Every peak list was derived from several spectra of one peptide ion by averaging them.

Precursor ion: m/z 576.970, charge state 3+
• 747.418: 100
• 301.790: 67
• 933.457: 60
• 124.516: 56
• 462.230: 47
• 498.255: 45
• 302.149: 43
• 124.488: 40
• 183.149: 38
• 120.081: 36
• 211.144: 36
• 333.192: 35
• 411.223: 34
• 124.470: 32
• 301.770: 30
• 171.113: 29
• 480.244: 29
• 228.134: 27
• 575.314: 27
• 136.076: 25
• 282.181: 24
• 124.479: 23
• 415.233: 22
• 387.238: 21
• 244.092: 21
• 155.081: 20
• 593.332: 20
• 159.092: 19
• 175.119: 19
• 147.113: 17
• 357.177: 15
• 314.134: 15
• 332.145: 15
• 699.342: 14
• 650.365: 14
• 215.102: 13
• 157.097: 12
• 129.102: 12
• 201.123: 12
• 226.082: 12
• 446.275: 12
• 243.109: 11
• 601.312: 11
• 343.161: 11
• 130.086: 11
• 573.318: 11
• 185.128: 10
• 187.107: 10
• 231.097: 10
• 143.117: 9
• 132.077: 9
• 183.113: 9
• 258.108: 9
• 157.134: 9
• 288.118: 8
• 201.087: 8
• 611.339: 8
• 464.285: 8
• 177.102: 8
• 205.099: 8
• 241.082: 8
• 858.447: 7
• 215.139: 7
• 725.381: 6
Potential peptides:
- PLAESINQEPGFLWK (prob. 99%)
Modifications: none; Elemental formula: C81H121N19O23; Calculated mass: 1727.8883 Da; From protein: Putative monooxygenase YdhR (ydhR, P0ACX3); Position in protein: 25-39
Peak assignments:
  120.081 imm(F)
  129.102 y1-H2O
  130.086 y1-NH3
  147.113 y1
  159.092 imm(W)
  183.149 a2
  211.144 b2
  282.181 b3
  288.118 internal AES
  302.149 internal PGF
  333.192 y2
  411.223 b4
  415.233 internal PGFL
  446.275 y3
  480.244 b5-H2O
  498.255 b5
  601.312 internal PGFLW
  611.339 b6
  650.365 y5
  725.381 b7
  747.418 y6
  858.447 y7-H2O

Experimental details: Biological source: Escherichia coli. The method of fragmentation was HCD.